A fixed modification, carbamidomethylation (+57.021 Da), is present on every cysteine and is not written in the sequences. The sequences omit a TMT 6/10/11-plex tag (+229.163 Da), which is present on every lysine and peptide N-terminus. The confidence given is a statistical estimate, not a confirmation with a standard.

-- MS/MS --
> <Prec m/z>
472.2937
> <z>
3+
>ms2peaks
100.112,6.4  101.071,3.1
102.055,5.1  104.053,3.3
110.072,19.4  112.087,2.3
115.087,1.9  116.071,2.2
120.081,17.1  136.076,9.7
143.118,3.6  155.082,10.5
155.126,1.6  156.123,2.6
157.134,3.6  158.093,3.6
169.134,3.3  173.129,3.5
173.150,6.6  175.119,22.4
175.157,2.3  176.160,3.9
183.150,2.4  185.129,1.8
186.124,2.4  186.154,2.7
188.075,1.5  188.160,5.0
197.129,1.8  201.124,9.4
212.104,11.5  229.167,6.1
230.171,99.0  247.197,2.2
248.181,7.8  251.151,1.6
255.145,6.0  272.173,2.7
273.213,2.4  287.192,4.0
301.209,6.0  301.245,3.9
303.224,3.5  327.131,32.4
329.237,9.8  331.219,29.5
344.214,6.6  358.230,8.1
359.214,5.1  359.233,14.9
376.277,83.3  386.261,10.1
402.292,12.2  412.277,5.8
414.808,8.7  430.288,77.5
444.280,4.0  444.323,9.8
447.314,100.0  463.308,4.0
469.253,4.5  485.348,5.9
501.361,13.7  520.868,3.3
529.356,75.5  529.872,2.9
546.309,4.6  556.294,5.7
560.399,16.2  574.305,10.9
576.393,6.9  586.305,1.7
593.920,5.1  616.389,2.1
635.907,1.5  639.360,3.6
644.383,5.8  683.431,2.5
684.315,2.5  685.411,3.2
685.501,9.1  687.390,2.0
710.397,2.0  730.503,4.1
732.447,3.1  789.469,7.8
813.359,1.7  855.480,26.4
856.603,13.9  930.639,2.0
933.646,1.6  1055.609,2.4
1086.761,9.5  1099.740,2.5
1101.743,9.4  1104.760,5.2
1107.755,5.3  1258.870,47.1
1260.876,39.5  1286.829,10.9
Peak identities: internal-PG = 155.082 | internal-LA-CO = 157.134 | internal-VP-CO = 169.134 | internal-LA = 185.129 | internal-VP = 197.129 | internal-PGG = 212.104 | cleaved tag = 230.171 | a1 = 303.224 | internal-PGGD = 327.131 | b1 = 331.219 | y1 = 376.277 | a2 = 402.292 | b2-H2O = 412.277 | b2 = 430.288 | y2 = 447.314 | a3 = 501.361 | b3 = 529.356 | y3 = 560.399 | b5 = 683.431 | y5 = 732.447 | y6 = 789.469 | b7 = 855.480
Candidate: TVVPGGDLAK
Probability correct: 99%
Runners-up: nothing close
Calculated mass: 1413.8597 Da
Precursor mass error: -0.3 ppm
Measured neutral mass: 1413.859 Da
Residues the ladder does not order: G6-D7

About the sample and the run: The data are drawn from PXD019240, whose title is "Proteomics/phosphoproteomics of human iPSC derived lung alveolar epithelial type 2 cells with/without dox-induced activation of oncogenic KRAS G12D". The biological material was derived from Homo sapiens. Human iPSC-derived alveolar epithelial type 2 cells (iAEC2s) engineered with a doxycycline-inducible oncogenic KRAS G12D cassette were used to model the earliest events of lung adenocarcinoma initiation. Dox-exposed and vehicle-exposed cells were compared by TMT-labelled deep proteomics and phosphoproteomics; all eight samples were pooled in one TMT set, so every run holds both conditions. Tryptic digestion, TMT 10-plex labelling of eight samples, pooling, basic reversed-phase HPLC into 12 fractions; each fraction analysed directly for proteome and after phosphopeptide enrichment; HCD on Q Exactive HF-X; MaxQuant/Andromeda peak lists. Recorded for this sample: strain: iPSC line with NKX2-1 GFP and SFTPC tdTomato reporters; material: iPSC-derived alveolar epithelial type 2 cells; genotype: doxycycline-inducible KRAS G12D in AAVS1; extract: whole proteome; tmt mix: doxycycline vs vehicle. Enzyme: trypsin. Analysis was carried out on Q Exactive HF-X. The software merged each recognised isotope cluster into one peak at charge 1.